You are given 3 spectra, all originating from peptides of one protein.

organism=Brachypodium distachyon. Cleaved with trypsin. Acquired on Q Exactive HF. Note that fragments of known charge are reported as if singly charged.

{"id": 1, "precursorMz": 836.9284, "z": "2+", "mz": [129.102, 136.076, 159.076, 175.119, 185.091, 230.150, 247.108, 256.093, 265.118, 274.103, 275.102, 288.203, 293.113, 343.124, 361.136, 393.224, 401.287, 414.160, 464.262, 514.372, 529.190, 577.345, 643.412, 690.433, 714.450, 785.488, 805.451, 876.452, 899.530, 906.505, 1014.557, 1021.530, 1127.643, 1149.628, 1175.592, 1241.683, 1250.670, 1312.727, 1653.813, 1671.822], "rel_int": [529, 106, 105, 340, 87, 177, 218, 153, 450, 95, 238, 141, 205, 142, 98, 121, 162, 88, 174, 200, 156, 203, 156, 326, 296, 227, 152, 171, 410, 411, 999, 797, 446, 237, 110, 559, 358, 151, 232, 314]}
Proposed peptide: ASDSANLDNAAELLLR (99%)
Fragment ions: 159.076 b2, 175.119 y1, 256.093 b3-H2O, 274.103 b3, 288.203 y2, 343.124 b4-H2O, 361.136 b4, 401.287 y3, 414.160 b5-H2O, 514.372 y4, 529.190 b6-NH3, 643.412 y5, 714.450 y6, 785.488 y7, 899.530 y8, 1014.557 y9, 1127.643 y10, 1241.683 y11, 1312.727 y12

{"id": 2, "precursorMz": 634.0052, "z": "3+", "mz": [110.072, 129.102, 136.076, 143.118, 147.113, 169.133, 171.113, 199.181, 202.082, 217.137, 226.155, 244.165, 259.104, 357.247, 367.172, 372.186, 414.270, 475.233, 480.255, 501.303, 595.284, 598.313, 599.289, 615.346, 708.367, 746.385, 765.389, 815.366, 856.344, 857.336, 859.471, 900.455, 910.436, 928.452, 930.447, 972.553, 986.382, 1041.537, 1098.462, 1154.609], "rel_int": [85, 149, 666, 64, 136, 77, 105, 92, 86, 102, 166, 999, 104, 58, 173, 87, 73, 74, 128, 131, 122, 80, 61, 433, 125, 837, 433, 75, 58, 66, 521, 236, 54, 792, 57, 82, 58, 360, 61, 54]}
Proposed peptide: TQHIDLGYLLMNSGLPK (99%)
Fragment ions: 110.072 Imm-H, 129.102 y1-H2O, 136.076 Imm-Y, 143.118 LG-CO internal, 147.113 y1, 171.113 LG internal, 202.082 NS internal, 226.155 y2-H2O, 244.165 y2, 259.104 NSG internal, 357.247 y3, 367.172 b3, 372.186 NSGL internal, 414.270 y4, 480.255 b4, 501.303 y5, 595.284 b5, 598.313 y6-NH3, 615.346 y6, 708.367 b6, 746.385 y7, 765.389 b7, 859.471 y8, 900.455 a8, 910.436 b8-H2O, 928.452 b8, 972.553 y9, 1041.537 b9, 1154.609 b10

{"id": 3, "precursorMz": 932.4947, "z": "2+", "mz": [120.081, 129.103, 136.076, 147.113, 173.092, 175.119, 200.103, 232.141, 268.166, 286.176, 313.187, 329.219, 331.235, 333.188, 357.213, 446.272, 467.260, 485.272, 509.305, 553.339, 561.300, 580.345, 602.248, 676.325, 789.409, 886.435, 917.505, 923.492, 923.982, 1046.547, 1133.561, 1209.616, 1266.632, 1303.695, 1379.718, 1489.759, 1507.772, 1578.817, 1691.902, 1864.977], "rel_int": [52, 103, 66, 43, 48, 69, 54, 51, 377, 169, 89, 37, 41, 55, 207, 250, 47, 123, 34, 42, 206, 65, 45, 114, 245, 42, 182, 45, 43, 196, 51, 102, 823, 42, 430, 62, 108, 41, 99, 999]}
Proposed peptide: ATLAQLGYEKLDDITGR (99%)
Fragment ions: 136.076 Imm-Y, 173.092 b2, 175.119 y1, 200.103 AQ internal, 232.141 y2, 268.166 b3-H2O, 286.176 b3, 313.187 LAQ internal, 329.219 a4, 333.188 y3, 357.213 b4, 446.272 y4, 467.260 b5-H2O, 485.272 b5, 561.300 y5, 580.345 b6-H2O, 676.325 y6, 789.409 y7, 917.505 y8, 923.492 precursor-H2O²⁺, 923.982 precursor-NH3²⁺, 1046.547 y9, 1209.616 y10, 1266.632 y11, 1303.695 b12, 1379.718 y12, 1489.759 y13-H2O, 1507.772 y13, 1578.817 y14, 1691.902 y15

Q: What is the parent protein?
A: glutamate synthase (ferredoxin) (LOC100827937, I1GRK9).